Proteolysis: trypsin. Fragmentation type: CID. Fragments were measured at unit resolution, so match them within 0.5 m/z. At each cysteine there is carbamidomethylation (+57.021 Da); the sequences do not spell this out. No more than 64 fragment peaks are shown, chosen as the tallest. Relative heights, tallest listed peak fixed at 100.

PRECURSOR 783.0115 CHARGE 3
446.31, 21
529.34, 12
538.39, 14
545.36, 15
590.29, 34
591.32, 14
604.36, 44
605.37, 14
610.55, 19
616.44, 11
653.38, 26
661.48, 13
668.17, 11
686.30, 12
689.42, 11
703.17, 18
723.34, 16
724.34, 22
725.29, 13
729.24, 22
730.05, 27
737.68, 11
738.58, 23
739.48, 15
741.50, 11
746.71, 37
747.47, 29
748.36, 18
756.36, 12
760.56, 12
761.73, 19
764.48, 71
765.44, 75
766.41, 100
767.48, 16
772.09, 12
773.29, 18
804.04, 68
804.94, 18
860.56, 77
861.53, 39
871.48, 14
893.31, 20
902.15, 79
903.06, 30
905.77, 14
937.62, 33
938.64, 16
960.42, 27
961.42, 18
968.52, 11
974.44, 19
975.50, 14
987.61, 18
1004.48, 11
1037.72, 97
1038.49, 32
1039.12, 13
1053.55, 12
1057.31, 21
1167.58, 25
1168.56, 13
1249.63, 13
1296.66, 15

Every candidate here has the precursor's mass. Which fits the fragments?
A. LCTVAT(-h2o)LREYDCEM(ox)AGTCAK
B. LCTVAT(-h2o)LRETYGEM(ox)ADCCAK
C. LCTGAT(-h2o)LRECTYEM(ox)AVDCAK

Which one? B, LCTVAT(-h2o)LRETYGEM(ox)ADCCAK. b and y ion matches: 9 for A, 17 for B and 2 for C.

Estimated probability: 0.85
Fragment matches: y18^2+ (1037.72), y15^2+ (902.15), y14^2+ (860.56), y13^2+ (804.04), y16^2+ (937.62), b13-H2O^2+ (730.05), y5 (653.38), y6 (724.34), y9 (1057.31), b7-H2O (723.34), b5 (545.36), b16^2+ (905.77), y4 (538.39), y7 (871.48), y6 M+1 (725.29), y11^2+ (661.48), y9^2+ (529.34), b7 (741.50)